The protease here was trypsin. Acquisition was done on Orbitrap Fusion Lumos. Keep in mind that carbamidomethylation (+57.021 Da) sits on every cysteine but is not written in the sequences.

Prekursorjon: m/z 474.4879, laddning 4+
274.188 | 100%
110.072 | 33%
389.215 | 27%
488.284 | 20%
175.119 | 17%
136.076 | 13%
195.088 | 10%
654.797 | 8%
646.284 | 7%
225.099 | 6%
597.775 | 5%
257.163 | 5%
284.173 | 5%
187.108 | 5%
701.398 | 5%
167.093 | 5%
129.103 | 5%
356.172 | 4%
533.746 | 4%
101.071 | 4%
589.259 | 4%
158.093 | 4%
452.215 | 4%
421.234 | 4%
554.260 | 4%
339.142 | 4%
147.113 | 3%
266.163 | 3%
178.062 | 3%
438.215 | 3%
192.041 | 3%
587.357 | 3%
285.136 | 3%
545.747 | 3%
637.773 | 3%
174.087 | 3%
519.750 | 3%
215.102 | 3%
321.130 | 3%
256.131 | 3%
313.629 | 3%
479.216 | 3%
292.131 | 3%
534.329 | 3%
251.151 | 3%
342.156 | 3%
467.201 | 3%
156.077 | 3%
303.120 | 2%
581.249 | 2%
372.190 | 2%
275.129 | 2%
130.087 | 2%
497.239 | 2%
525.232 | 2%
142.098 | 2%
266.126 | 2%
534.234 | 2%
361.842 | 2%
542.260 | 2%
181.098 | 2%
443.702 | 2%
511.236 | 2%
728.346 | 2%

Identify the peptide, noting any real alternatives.
#1 NSHQNKGHYQNVVDVR (confident, 99%)

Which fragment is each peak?
101.071 imm(Q), 110.072 imm(H), 136.076 imm(Y), 158.093 y1-17, 167.093 int(GH-28), 174.087 a2, 175.119 y1, 187.108 int(VD-28), 195.088 int(GH), 215.102 int(VD), 225.099 b4-18(2+), 257.163 y2-17, 266.126 int(HQ), 274.188 y2, 292.131 int(YQ), 321.130 b3-18, 339.142 b3, 372.190 y3-17, 389.215 y3, 443.702 b8-17(2+), 452.215 b8(2+), 467.201 b4, 488.284 y4, 525.232 b9-17(2+), 533.746 b9(2+), 581.249 b5, 587.357 y5, 589.259 b10-17(2+), 597.775 b10(2+), 646.284 b11-17(2+), 654.797 b11(2+), 701.398 y6

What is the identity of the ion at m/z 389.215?
The ion at m/z 389.215 is y3, corresponding to the last 3 residues (DVR), charge 1+.

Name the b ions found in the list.
b3, b4, b5, b8, b9, b10 and b11.